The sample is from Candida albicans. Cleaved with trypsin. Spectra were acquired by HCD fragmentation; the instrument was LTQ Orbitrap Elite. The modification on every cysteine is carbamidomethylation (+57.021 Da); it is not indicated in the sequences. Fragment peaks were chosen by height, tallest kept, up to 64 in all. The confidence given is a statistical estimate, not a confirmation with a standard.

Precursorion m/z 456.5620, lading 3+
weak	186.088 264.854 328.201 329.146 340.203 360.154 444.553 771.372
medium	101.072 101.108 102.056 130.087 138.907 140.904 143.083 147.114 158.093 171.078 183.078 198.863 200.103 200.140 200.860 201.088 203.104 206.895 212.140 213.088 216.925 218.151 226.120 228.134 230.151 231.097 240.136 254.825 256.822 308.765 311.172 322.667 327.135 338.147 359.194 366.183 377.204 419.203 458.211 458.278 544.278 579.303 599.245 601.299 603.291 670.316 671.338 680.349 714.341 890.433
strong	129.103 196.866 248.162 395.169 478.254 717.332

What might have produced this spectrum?
KQAESGSTTTETK (prob. 99%)

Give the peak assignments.
147.114 y1 | 248.162 y2 | 377.204 y3 | 478.254 y4 | 579.303 y5 | 680.349 y6 | 328.201 b3 | 544.278 b5 | 601.299 b6 | 890.433 b9 | 129.103 y1-18 | 130.087 y1-17 | 230.151 y2-18 | 359.194 y3-18 | 240.136 b2-17 | 311.172 b3-17 | 670.316 b7-18 | 771.372 b8-18 | 101.108 a1 | 329.146 QAE internal | 101.072 immonium Q | 102.056 immonium E

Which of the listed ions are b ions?
b3, b5, b6 and b9.

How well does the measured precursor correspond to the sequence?
m/z calculated: 456.5598. Resulting error: +4.8 ppm.

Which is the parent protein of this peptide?
RRM domain-containing protein (CAALFM_C504470CA, Q5AK88), residues 255 to 267.

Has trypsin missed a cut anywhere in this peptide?
It contains 1, located after K1.